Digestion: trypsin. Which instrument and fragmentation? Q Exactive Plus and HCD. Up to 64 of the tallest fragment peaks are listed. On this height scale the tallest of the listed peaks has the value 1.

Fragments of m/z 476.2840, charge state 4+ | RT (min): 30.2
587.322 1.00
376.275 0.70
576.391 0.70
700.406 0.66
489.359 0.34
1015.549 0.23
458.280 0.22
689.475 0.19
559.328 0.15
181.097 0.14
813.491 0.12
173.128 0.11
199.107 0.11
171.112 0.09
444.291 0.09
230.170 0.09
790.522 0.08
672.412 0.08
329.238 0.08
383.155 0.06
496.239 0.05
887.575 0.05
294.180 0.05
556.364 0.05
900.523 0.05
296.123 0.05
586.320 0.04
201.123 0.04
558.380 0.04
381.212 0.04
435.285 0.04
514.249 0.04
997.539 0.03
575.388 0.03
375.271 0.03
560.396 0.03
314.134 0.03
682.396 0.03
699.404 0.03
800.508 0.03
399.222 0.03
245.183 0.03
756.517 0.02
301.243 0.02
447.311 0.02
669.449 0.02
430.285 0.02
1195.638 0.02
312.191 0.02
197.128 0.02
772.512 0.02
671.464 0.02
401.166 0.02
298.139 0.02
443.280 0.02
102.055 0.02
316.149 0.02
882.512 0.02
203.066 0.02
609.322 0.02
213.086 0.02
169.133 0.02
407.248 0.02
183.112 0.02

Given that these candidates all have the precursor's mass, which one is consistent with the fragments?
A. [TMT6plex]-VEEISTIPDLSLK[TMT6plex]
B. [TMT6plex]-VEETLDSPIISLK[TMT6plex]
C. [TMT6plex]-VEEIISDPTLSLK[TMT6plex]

The answer is C. The b and y ion matches total 9 for A, 8 for B and 15 for C.

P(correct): 99%
Explained peaks:
- 102.055: immonium E
- 171.112: internal-PT-CO
- 173.128: internal-IS-CO
- 181.097: internal-PT-H2O
- 183.112: internal-IS-H2O
- 199.107: internal-PT
- 201.123: internal-IS
- 203.066: internal-SD
- 213.086: internal-DP
- 230.170: whole tag
- 245.183: y2 2+
- 294.180: internal-PTL-H2O
- 296.123: internal-DPT-H2O
- 298.139: internal-ISD-H2O
- 301.243: a1
- 312.191: internal-PTL
- 314.134: internal-DPT
- 316.149: internal-ISD
- 329.238: b1
- 376.275: y1
- 399.222: internal-PTLS
- 401.166: internal-SDPT
- 430.285: a2
- 435.285: y6-H2O 2+
- 444.291: y6 2+
- 458.280: b2
- 489.359: y2
- 558.380: y3-H2O
- 559.328: a3
- 576.391: y3
- 587.322: b3
- 671.464: y4-H2O
- 672.412: a4
- 682.396: b4-H2O
- 689.475: y4
- 700.406: b4
- 772.512: y5-H2O
- 790.522: y5
- 813.491: b5
- 882.512: b6-H2O
- 887.575: y6
- 900.523: b6
- 997.539: b7-H2O
- 1015.549: b7
- 1195.638: b9-H2O
Probably mixed in: [TMT6plex]-VNLIPVIAK[TMT6plex], 3+, precursor 475.66. Ions: b2 443.280, y2 447.311, b3 556.364, y3 560.396, b4 669.449, y5 756.517